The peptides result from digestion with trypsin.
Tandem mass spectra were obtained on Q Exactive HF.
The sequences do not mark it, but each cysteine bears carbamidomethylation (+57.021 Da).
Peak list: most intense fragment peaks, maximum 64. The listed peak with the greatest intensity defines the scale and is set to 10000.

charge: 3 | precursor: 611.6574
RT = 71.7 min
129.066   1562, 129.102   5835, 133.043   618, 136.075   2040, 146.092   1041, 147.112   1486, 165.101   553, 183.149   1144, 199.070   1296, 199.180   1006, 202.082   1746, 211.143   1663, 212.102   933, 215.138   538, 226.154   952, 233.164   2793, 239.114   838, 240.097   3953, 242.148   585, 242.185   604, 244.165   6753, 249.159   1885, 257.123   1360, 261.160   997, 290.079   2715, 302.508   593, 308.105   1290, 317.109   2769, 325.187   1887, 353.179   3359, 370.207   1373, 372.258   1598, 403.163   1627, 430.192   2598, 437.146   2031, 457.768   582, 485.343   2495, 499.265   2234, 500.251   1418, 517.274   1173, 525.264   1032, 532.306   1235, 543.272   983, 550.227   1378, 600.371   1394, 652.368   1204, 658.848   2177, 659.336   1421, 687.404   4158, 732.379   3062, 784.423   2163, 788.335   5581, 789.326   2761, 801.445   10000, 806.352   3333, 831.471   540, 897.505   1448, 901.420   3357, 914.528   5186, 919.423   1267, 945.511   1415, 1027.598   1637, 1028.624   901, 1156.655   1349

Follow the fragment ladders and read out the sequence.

With m/z 611.6574 and charge 3+, the precursor has a neutral mass of 1831.950 Da.

The y series goes from the C-terminus, and its starting value is water plus a proton (19.018):
y1 147.112: +128.094 = K
y2 244.165: +97.053 = P
y3 372.258: +128.093 = K
y4 485.343: +113.085 = L/I
y5 600.371: +115.028 = D
y6 687.404: +87.033 = S
y7 801.445: +114.041 = N
y8 914.528: +113.083 = L/I
y10 1156.655: +242.127 = a gap consistent with E + L/I, or K + N
Last y ion to MH+: 676.30 = residues not identified by this step

Beginning at a proton (1.007), read the b ions from the N-terminus:
b2 257.123: +256.116 = a gap consistent with Q + Q
b3 370.207: +113.084 = L/I
b4 517.274: +147.067 = F
b6 806.352: +289.078 = a gap consistent with C(+57.02) + E
b7 919.423: +113.071 = L/I

Across the two ladders, b 517.274 to the complement of y 1156.655: 160.04 = C(+57.02)
Across the two ladders, b 806.352 to the complement of y 1156.655: 129.04 = E

Reading, N- to C-terminus: {256.116}LFCELLNSDLKPK (unresolved stretches are given as masses). L stands for leucine or isoleucine, which have the same mass.

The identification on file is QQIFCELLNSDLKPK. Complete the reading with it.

QQ accounts for the 256.116 gap (calc. 256.117).
Total: 1831.950 Da calculated, 1831.950 Da from the precursor.

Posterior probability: 99%
Matched peaks: {"y1-H2O+": 129.102, "imm C(cam)": 133.043, "y1+": 147.112, "int. NS": 202.082, "y2-H2O+": 226.154, "int. IF-CO": 233.164, "b2-H2O+": 239.114, "b2-NH3+": 240.097, "int. QI": 242.148, "int. LK": 242.185, "y2+": 244.165, "b2+": 257.123, "int. IF": 261.160, "int. CE": 290.079, "int. FC": 308.105, "int. NSD": 317.109, "b3-NH3+": 353.179, "b3+": 370.207, "y3+": 372.258, "int. CEL": 403.163, "int. LNSD": 430.192, "int. FCE": 437.146, "y8++": 457.768, "y4+": 485.343, "b4-H2O+": 499.265, "b4-NH3+": 500.251, "b4+": 517.274, "y5+": 600.371, "y11++": 658.848, "y6+": 687.404, "y12++": 732.379, "y7-NH3+": 784.423, "b6-H2O+": 788.335, "b6-NH3+": 789.326, "y7+": 801.445, "b6+": 806.352, "y8-NH3+": 897.505, "b7-H2O+": 901.420, "y8+": 914.528, "b7+": 919.423, "y10+": 1156.655}